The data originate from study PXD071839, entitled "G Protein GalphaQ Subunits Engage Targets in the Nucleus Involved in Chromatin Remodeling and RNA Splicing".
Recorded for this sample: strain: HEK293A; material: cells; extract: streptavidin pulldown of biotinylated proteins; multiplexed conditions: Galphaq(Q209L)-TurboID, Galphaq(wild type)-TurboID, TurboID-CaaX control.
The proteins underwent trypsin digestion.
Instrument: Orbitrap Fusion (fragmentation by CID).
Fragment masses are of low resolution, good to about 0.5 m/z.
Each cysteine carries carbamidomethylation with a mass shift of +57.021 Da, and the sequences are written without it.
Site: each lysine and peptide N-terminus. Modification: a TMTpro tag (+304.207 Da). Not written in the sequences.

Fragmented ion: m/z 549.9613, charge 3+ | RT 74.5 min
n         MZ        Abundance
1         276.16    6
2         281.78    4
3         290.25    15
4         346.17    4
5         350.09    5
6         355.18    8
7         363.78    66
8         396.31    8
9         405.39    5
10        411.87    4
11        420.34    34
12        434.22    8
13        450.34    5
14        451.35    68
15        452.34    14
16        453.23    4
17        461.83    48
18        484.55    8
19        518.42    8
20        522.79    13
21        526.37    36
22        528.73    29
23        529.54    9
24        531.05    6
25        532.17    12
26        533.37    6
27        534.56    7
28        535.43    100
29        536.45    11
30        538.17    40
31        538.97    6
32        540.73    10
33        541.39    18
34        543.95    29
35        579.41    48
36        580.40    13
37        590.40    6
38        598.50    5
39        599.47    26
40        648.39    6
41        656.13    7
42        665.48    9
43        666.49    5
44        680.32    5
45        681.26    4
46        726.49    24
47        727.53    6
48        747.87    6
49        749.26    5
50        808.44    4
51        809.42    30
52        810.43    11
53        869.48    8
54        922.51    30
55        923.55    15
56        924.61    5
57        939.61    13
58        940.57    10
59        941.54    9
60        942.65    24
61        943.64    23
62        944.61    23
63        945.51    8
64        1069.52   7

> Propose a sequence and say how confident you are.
{"ACGSEIM(+15.99)QK": "near certain"}

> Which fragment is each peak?
451.35 y1+, 579.41 y2+, 290.25 y2++, 726.49 y3+, 363.78 y3++, 420.34 y4++, 528.73 y6++, 680.32 b4+, 809.42 b5+, 405.39 b5++, 922.51 b6+, 461.83 b6++, 1069.52 b7+, 535.43 b7++, 599.47 b8++, 396.31 b5-H2O++, 526.37 b7-H2O++, 590.40 b8-H2O++, 543.95 p-H2O+++, 452.34 y1+ M+1, 580.40 y2+ M+1, 727.53 y3+ M+1, 810.43 b5+ M+1, 923.55 b6+ M+1

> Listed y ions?
y1, y2, y3, y4 and y6.

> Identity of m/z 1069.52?
You are looking at b7+ at m/z 1069.52, which corresponds to the first 7 residues (ACGSEIM), charge 1+.

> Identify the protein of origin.
Desmoplakin (DSP, P15924), residues 1279 to 1287.